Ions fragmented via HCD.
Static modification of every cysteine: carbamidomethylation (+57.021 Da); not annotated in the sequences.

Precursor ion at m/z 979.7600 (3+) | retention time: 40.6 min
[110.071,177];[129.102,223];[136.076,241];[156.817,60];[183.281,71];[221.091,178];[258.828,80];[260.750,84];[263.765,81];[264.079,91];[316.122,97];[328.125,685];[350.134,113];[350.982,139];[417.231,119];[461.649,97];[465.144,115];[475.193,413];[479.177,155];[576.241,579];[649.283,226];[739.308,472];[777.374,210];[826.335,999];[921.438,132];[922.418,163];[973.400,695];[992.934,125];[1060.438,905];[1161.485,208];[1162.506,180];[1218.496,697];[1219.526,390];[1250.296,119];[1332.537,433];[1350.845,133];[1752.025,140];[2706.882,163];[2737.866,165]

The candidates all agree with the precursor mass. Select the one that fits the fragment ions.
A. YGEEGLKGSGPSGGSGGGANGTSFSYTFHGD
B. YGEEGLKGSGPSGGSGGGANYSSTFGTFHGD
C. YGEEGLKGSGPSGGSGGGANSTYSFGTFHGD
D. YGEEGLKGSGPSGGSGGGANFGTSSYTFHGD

Option A, YGEEGLKGSGPSGGSGGGANGTSFSYTFHGD. The number of matched b and y ions is 16 for A, 11 for B, 11 for C and 13 for D.

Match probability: 99%
Fragment assignments:
ion	m/z
y3	328.125
y4	475.193
y5	576.241
y6	739.308
y7	826.335
y8	973.400
y9	1060.438
y10	1161.485
y11	1218.496
y12	1332.537
b2	221.091
b3	350.134
b4	479.177
b6	649.283
b7	777.374
b9	921.438
Imm-H	110.071
Imm-Y	136.076